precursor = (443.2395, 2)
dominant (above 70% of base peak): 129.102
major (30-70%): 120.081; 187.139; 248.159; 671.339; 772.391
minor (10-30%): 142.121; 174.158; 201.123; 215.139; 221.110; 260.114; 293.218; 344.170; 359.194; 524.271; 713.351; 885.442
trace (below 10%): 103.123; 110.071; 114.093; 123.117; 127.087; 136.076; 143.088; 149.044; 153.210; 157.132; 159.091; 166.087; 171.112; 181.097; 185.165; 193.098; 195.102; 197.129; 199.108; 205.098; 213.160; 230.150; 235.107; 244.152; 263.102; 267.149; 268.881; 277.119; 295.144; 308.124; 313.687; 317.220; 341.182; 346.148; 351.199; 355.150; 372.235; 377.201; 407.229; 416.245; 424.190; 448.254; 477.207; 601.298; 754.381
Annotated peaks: 248.159 [y(2)]; 377.201 [y(3)]; 524.271 [y(4)]; 671.339 [y(5)]; 772.391 [y(6)]; 215.139 [b(2)]; 129.102 [y(1)-18]; 230.150 [y(2)-18]; 359.194 [y(3)-18]; 754.381 [y(6)-18]; 197.129 [b(2)-18]; 120.081 [immonium F]
Suggested sequence: ITFFETK - 99%
Mass error: +0.1 ppm
Bonds covered: 5 of 6
Neutral mass: 884.464 Da

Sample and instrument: Proteolytic enzyme: trypsin.